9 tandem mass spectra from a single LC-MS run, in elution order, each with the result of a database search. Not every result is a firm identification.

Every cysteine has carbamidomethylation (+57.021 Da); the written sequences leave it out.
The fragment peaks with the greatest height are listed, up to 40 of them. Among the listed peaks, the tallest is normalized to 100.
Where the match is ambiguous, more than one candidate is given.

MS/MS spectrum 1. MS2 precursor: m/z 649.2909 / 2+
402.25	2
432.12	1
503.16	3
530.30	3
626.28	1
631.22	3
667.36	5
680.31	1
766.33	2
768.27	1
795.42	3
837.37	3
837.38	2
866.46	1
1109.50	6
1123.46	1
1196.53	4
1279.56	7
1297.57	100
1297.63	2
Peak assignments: {"y3 +QVR": 402.25, "y4 +Q": 530.30, "y5 +H": 667.36, "y6 +Q": 795.42, "y7 +A": 866.46, "y8 +Y[Phospho]": 1109.50, "y9 +S": 1196.53, "b3 +TSY[Phospho]": 432.12, "b4 +A": 503.16, "b5 +Q": 631.22, "b6 +H": 768.27, "b9 +QQV": 1123.46, "parent": 1297.57}
Candidate peptides:
1. TSY[Phospho]AQHQQVR | 0.99
Chemical formula: C51H81N18O20P; Calculated mass: 1296.5612 Da; Backbone bonds with an ion: 8 of 9

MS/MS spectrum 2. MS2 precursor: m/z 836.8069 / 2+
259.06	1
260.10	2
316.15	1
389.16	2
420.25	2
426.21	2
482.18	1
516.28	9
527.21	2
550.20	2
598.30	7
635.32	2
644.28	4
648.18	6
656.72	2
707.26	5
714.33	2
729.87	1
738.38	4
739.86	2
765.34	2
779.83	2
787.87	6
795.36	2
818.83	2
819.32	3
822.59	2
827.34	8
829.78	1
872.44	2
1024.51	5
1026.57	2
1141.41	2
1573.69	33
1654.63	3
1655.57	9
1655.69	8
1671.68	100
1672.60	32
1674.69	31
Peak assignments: {"y5": 635.32, "y6 +C": 795.36, "y9++ +CNY[Phospho]": 656.72, "y10++ +T": 707.26, "b2 +CV": 260.10, "parent": 1672.60}
Candidate peptides:
1. CVTCNY[Phospho]CSQLCK | 0.60
2. CVT[Phospho]CNYCSQLCK | 0.30
These differ only in where the modification sits.

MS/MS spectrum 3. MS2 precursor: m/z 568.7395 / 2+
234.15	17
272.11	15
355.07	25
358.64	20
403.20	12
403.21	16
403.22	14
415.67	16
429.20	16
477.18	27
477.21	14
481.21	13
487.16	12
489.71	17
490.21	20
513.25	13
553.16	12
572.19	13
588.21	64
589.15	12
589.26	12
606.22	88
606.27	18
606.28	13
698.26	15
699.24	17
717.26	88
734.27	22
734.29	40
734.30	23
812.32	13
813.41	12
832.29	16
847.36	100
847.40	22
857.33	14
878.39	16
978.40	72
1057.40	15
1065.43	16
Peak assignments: {"y2 +SK": 234.15, "y3 +Y[Phospho]": 477.18, "y4 +E": 606.22, "y5 +Q": 734.27, "y6 +L": 847.36, "y7 +M": 978.40, "y7++": 489.71, "y8 +S": 1065.43, "b4": 403.20, "y4-H2O": 588.21, "y5-NH3": 717.26, "y5-H2O++": 358.64, "y6-NH3++": 415.67, "b3-H2O": 272.11, "b5-H2O": 513.25, "y7++ M+1": 490.21}
Candidate peptides:
1. ASMLQEY[Phospho]SK | 0.99
Chemical formula: C45H74N11O19PS; Calculated mass: 1135.4621 Da; Backbone bonds with an ion: 7 of 8

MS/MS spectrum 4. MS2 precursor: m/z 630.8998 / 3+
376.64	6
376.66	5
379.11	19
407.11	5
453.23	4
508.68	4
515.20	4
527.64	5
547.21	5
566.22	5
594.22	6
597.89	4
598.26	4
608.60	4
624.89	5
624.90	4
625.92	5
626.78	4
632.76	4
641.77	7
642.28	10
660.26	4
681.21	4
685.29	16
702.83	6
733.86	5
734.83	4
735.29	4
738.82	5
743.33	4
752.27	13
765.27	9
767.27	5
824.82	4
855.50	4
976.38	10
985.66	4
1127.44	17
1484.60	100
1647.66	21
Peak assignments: {"y6": 752.27, "y6++": 376.64, "y9++ +GGY": 515.20, "y11++ +RP": 641.77, "y12++ +S": 685.29, "y13 +D": 1484.60, "y14 +Y": 1647.66, "b2 +Y[Phospho]Y": 407.11, "b5 +DSR": 765.27, "a2": 379.11, "parent-H2O+++": 624.90}
Candidate peptides:
1. Y[Phospho]YDSRPGGYGY[Phospho]GYGR | 0.35
2. YY[Phospho]DSRPGGYGY[Phospho]GYGR | 0.35
3. YY[Phospho]DSRPGGYGYGY[Phospho]GR | 0.15
4. Y[Phospho]YDSRPGGYGYGY[Phospho]GR | 0.10
These differ only in where the modification sits.

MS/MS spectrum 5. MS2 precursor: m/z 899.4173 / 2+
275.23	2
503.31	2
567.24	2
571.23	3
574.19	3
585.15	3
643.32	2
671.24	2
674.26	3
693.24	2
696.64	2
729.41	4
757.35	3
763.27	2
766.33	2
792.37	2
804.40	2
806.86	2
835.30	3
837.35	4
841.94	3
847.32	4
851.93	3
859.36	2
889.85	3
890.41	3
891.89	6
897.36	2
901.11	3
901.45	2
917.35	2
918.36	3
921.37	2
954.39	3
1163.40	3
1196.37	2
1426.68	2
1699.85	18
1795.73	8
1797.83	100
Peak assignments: {"y4": 503.31, "y6 +PE": 729.41, "y8 +GD": 901.45, "b8": 897.36, "b9 +G": 954.39, "parent-H2O++": 890.41}
Candidate peptides:
1. NTVSQS[Phospho]ISGDPEIDKK | 0.30
2. NT[Phospho]VSQSISGDPEIDKK | 0.20
3. NTVSQSIS[Phospho]GDPEIDKK | 0.20
4. NTVS[Phospho]QSISGDPEIDKK | 0.15
These differ only in where the modification sits.

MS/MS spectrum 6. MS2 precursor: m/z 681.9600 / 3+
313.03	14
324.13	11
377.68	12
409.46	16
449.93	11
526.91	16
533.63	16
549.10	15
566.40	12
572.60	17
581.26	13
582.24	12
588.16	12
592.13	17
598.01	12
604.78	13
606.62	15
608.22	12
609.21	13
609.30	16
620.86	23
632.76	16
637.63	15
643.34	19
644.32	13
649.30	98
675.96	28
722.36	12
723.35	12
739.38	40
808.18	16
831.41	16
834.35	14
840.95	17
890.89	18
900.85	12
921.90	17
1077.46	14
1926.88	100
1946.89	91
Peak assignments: {"y6": 739.38, "b3 +EHG": 324.13, "b15++": 900.85, "y6-NH3": 722.36, "parent-H3PO4+++": 649.30, "parent-H2O+++": 675.96}
Candidate peptides:
1. EHGQESLS[Phospho]DELQETHPK | 0.40
2. EHGQES[Phospho]LSDELQETHPK | 0.20
These differ only in where the modification sits.

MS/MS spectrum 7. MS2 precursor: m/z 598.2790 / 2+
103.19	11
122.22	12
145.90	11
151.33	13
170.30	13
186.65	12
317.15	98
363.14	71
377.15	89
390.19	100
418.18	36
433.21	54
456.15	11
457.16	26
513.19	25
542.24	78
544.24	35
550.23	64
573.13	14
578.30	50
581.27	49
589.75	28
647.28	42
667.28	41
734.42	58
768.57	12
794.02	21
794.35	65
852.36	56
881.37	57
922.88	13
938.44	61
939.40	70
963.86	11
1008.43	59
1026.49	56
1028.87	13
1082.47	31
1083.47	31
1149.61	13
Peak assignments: {"y5": 647.28, "y6 +F": 794.35, "y7 +S": 881.37, "y10 +GSG": 1082.47, "parent-NH3++": 589.75, "y10 M+1": 1083.47}
Candidate peptides:
1. IGSGSFGTVY[Phospho]K | 0.90
Chemical formula: C51H79N12O19P; Calculated mass: 1194.5322 Da; Backbone bonds with an ion: 4 of 10

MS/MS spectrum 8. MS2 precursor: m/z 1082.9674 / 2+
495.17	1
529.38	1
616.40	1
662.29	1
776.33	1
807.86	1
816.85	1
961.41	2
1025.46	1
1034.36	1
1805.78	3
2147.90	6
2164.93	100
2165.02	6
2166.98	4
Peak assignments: {"y16": 1805.78, "b6": 662.29, "b7 +N": 776.33, "y14-NH3++": 807.86, "parent": 2164.93}
Candidate peptides:
1. IMDSSQNAY[Phospho]NEDTSALVAR | 0.40
2. IMDSSQNAYNEDTS[Phospho]ALVAR | 0.10
3. IMDSSQNAYNEDT[Phospho]SALVAR | 0.05
These differ only in where the modification sits.

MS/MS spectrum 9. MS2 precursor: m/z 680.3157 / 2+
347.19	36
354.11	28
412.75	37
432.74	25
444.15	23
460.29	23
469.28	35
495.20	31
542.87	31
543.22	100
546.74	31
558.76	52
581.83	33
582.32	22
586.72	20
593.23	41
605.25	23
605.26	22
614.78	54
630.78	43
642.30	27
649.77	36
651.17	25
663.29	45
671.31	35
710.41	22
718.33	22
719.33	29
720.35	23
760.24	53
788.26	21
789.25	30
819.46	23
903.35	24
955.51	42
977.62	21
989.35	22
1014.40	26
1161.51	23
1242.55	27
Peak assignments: {"y5": 605.25, "y6 +L": 718.33, "y10++": 630.78, "b3 +VTY[Phospho]": 444.15, "b4 +V": 543.22, "b5 +V": 642.30, "y10-H2O": 1242.55, "parent-H2O++": 671.31}
Candidate peptides:
1. VTY[Phospho]VVLDEADR | 0.99
Chemical formula: C56H91N14O23P; Calculated mass: 1358.6119 Da; Backbone bonds with an ion: 5 of 10

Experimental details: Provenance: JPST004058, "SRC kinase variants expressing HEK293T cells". Species of origin: Homo sapiens. Peptides were produced with trypsin as the protease.